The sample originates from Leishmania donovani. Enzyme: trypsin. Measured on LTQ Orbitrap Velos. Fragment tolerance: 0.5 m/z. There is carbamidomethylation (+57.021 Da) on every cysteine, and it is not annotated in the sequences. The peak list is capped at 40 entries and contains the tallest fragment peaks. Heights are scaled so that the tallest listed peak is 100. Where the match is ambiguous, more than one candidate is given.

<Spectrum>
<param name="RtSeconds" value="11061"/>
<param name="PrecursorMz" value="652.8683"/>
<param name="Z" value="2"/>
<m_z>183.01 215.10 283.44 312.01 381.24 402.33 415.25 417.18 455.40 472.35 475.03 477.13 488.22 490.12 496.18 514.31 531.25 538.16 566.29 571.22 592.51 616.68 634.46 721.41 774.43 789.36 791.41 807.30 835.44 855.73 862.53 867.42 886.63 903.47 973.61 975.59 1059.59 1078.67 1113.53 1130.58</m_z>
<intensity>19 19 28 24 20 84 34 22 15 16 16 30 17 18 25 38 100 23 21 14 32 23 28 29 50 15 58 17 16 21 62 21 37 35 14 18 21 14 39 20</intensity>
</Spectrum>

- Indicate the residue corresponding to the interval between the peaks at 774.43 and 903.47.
  The distance between the peaks is 129.04, which fits the residue mass of glutamate (E), 129.04.

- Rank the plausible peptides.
  DTLLAFLEGVAR
Reliability: confident

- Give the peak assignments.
  531.25 -> y5, 402.33 -> y4, 862.53 -> y8, 791.41 -> y7, 774.43 -> b7, 514.31 -> b5, 903.47 -> b8, 415.25 -> a4, 496.18 -> b5-H2O, 1059.59 -> b10, 1130.58 -> b11, 975.59 -> y9, 488.22 -> y9^2

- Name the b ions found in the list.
  b5, b7, b8, b10 and b11.

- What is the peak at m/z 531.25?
  m/z 531.25 is identified as y5, representing the last 5 residues (EGVAR), charge 1+.

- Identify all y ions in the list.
  y4, y5, y7, y8 and y9.

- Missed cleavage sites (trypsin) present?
  There are none.